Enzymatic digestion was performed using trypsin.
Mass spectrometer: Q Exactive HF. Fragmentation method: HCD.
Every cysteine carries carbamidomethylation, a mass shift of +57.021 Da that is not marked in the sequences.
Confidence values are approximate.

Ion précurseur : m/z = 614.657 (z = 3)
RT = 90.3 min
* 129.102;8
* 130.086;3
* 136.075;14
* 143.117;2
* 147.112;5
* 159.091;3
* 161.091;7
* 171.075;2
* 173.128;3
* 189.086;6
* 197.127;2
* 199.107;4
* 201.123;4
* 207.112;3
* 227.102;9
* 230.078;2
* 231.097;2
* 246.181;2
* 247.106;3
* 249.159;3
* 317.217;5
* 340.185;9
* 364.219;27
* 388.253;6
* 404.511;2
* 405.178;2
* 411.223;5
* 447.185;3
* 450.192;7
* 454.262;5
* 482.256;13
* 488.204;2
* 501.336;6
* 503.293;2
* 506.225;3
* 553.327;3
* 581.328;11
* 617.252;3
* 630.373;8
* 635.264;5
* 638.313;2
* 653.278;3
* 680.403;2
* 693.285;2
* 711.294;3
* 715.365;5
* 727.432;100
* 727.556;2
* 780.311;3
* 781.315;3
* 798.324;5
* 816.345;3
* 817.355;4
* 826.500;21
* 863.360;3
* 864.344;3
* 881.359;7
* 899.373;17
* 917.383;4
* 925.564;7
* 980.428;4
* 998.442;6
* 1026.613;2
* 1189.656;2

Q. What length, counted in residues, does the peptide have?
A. It has 17 residues.

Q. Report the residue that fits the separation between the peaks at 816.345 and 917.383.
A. The gap equals 101.038 and corresponds to threonine (T), which has a residue mass of 101.048.

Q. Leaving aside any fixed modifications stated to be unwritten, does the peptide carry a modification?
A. No modification to report.

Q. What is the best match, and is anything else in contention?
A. TSSFTEYTVVPEIAAVK
Match probability: 0.99

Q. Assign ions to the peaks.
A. y1-H2O (129.102) | y1-NH3 (130.086) | imm(Y) (136.075) | y1 (147.112) | a2 (161.091) | b2-H2O (171.075) | int TV-CO (173.128) | b2 (189.086) | int VP (197.127) | int PE-CO (199.107) | int TV (201.123) | int PE (227.102) | int TE (231.097) | y2 (246.181) | y3 (317.217) | int PEI (340.185) | y7 2+ (364.219) | y4 (388.253) | b4-H2O (405.178) | int PEIA (411.223) | int PEIAA (482.256) | y5 (501.336) | b5-H2O (506.225) | int PEIAAV (581.328) | y6 (630.373) | b6-H2O (635.264) | b6 (653.278) | y7 (727.432) | b7-H2O (798.324) | b7 (816.345) | y8 (826.500) | b8-H2O (899.373) | b8 (917.383) | y9 (925.564) | b9-H2O (998.442) | y10 (1026.613)

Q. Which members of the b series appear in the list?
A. b2, b6, b7 and b8.

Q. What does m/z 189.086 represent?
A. m/z 189.086 corresponds to b2, i.e. the first 2 residues (TS), charge 1+.